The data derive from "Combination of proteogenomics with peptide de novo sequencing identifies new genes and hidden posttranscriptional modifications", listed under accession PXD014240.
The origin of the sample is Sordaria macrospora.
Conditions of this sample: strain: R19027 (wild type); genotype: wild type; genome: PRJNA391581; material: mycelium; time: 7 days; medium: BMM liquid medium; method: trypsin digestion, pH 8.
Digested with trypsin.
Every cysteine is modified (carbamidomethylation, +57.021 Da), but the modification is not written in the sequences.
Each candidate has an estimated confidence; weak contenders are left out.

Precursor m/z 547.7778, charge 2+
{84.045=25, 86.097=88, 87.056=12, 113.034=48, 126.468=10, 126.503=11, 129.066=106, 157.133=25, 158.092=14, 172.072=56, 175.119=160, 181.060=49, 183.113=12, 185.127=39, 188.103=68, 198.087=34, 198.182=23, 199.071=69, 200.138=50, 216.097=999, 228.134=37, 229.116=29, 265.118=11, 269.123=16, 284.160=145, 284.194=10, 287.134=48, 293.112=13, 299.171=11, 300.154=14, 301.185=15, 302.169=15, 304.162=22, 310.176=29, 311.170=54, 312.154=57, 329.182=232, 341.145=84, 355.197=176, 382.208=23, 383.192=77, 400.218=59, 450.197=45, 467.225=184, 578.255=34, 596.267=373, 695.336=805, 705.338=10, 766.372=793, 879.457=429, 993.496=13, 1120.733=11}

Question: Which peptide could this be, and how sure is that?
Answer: TNLAVEYER
How sure: 0.99

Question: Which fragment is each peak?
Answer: immonium E-H2O (84.045) | immonium L/I (86.097) | immonium N (87.056) | internal-LA-CO (157.133) | y1-NH3 (158.092) | y1 (175.119) | internal-LA (185.127) | a2 (188.103) | b2-H2O (198.087) | b2-NH3 (199.071) | internal-NL-CO (200.138) | b2 (216.097) | internal-NL (228.134) | internal-VE (229.116) | internal-EY-CO (265.118) | y2-NH3 (287.134) | internal-EY (293.112) | internal-NLA (299.171) | internal-AVE (300.154) | a3 (301.185) | y2 (304.162) | b3-H2O (311.170) | b3-NH3 (312.154) | b3 (329.182) | b4-H2O (382.208) | b4-NH3 (383.192) | b4 (400.218) | y3-NH3 (450.197) | y3 (467.225) | y4-H2O (578.255) | y4 (596.267) | y5 (695.336) | y6 (766.372) | y7 (879.457) | y8 (993.496)

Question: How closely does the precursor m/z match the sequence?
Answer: Error +0.6 ppm vs. calculated m/z 547.7775.

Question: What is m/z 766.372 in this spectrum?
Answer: The ion at m/z 766.372 is y6, corresponding to the last 6 residues (AVEYER), charge 1+.